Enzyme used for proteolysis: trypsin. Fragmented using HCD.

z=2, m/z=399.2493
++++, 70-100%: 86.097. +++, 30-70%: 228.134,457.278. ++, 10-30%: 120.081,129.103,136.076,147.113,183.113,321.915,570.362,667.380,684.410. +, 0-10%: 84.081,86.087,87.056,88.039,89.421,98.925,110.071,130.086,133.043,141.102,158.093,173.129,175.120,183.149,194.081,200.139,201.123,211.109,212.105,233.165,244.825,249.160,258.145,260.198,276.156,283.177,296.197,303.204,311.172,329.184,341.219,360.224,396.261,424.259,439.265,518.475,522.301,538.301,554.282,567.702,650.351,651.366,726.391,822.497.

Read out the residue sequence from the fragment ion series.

The precursor appears at m/z 399.2493 with charge 2+; its neutral mass is 796.484 Da.

Starting from water plus a proton (19.018), the y series reads from the C-terminus:
y1 147.113: +128.095 = K
y? 303.204: +156.091 = a gap consistent with R, or G + V
y? 360.224: +57.020 = G
y? 457.278: +97.054 = P
y? 570.362: +113.084 = L/I
y? 684.410: +114.048 = N
MH+ exceeds the last y ion by 113.08, corresponding to L/I

Beginning at a proton (1.007), read the b ions from the N-terminus:
b2 228.134: +227.127 = a gap consistent with A + R, or L/I + N, or Q + V
b3 341.219: +113.085 = L/I

The steps fix LNLPG[gap 156.091]K, where a mass stands for residues that they leave open. Mass does not tell L from I, so L stands for either.

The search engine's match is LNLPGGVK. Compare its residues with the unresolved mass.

- GV: calculated 156.090, observed 156.091
Total: 796.481 Da calculated, 796.484 Da from the precursor.

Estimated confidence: 0.99
Explained peaks: 84.081 -> imm. K-NH3, 86.097 -> imm. L/I, 87.056 -> imm. N, 129.103 -> y(1)-H2O+, 130.086 -> y(1)-NH3+, 147.113 -> y(1)+, 200.139 -> a(2)+, 211.109 -> b(2)-NH3+, 212.105 -> PGG internal, 228.134 -> b(2)+, 303.204 -> y(3)+, 311.172 -> PGGV internal, 341.219 -> b(3)+, 360.224 -> y(4)+, 457.278 -> y(5)+, 570.362 -> y(6)+, 667.380 -> y(7)-NH3+, 684.410 -> y(7)+